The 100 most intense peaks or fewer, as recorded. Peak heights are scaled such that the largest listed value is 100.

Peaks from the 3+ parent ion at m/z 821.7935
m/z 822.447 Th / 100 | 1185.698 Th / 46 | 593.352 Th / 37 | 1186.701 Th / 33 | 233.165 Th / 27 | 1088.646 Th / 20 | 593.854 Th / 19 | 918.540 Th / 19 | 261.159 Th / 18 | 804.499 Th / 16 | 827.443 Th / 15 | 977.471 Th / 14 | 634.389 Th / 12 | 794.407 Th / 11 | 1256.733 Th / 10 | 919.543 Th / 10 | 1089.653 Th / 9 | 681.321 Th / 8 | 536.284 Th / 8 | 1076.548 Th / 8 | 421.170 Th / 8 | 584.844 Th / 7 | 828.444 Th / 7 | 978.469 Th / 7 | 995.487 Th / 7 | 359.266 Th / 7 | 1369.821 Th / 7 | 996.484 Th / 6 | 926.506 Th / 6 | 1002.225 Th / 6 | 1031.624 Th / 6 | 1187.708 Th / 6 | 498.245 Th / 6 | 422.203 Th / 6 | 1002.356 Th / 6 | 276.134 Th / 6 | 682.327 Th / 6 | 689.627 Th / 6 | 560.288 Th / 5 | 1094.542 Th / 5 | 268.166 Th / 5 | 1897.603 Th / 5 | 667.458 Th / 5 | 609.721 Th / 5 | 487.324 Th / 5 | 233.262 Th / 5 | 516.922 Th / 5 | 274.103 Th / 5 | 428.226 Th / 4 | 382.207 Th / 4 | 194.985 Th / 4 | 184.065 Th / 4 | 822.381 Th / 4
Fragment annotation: 359.266 -> y3 +VLK; 487.324 -> y4 +Q; 634.389 -> y5 +F; 804.499 -> y7 +GL; 918.540 -> y8 +N; 1031.624 -> y9 +L; 1088.646 -> y10 +G; 1185.698 -> y11 +P; 593.352 -> y11++; 1256.733 -> y12 +A; 1369.821 -> y13 +I; 261.159 -> b2 +LF; 681.321 -> b6; 794.407 -> b7 +I; 995.487 -> b9 +NS; 1094.542 -> b10 +V; 584.844 -> y11-NH3++; 977.471 -> b9-H2O; 1076.548 -> b10-H2O; 233.165 -> a2; 268.166 -> int. PGL; 274.103 -> int. SGE; 276.134 -> int. FQ; 382.207 -> int. PGLN; 421.170 -> int. FSGE; 593.854 -> y11++ isotope; 682.327 -> b6 isotope; 919.543 -> y8 isotope; 978.469 -> b9-H2O isotope; 996.484 -> b9 isotope; 1089.653 -> y10 isotope; 1186.701 -> y11 isotope; 1187.708 -> y11 2nd isotope
Candidates, best first:
1. LFFSGEINSVIAPGLNGLFQVLK [99%]
Molecular formula: C117H183N27O31 | Protein: ATP synthase epsilon chain (atpC, Q8KAC8) | Organism: Chlorobaculum tepidum

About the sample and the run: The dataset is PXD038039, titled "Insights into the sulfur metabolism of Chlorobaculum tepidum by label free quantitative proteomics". The analysed material came from Chlorobaculum tepidum TLS. Proteins were subjected to digestion with trypsin. Fragmentation type: HCD.